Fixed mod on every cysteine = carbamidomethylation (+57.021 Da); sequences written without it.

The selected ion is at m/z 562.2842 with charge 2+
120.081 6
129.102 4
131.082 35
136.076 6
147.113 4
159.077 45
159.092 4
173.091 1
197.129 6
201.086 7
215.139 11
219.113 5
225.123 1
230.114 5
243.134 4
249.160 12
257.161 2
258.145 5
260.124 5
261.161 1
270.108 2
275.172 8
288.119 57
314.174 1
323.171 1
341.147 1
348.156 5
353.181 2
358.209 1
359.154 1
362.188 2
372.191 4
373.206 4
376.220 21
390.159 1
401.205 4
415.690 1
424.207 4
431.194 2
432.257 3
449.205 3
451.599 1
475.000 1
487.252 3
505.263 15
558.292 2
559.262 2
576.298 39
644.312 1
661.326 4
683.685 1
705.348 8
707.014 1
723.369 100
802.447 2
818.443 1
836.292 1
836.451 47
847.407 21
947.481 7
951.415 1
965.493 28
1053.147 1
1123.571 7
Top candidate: SAEIFAETQK (0.99)
Modifications: none | Formula: C49H78N12O18 | Error: -1.7 ppm | Share of listed intensity explained: 85% | Bond coverage: 8 of 9 | Precursor neutral mass: 1122.554 Da | Residues the ladder does not order: S1-A2
Labelled peaks:
ion	m/z
y1+	147.113
y2+	275.172
y3+	376.220
y4+	505.263
y5+	576.298
y6+	723.369
y6++	362.188
y7+	836.451
y8+	965.493
b2+	159.077
b3+	288.119
b4+	401.205
y1-H2O+	129.102
y2-H2O+	257.161
y2-NH3+	258.145
y3-H2O+	358.209
y4-H2O+	487.252
y5-H2O+	558.292
y6-H2O++	353.181
y7-H2O+	818.443
y8-H2O+	947.481
b3-H2O+	270.108
a2+	131.082
a3+	260.124
a4+	373.206
p+	1123.571
AE-CO internal	173.091
AE internal	201.086
EI-CO internal	215.139
FA internal	219.113
EI-H2O internal	225.123
TQ internal	230.114
EI internal	243.134
IF internal	261.161
AEI internal	314.174
ETQ-H2O internal	341.147
FAE internal	348.156
ETQ internal	359.154
FAET internal	449.205
imm. F	120.081

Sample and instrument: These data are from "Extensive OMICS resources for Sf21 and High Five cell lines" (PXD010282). The study's record names Spodoptera frugiperda and Trichoplusia ni. Sample conditions: strain: High Five; material: cells; extract: tryptic peptides, high pH reversed-phase prefractionated; method: MaxQuant Andromeda peak list, HCD FTMS. For digestion, trypsin was used. Peaks come from MaxQuant's processed lists, in which most multiply charged fragments are given as 1+.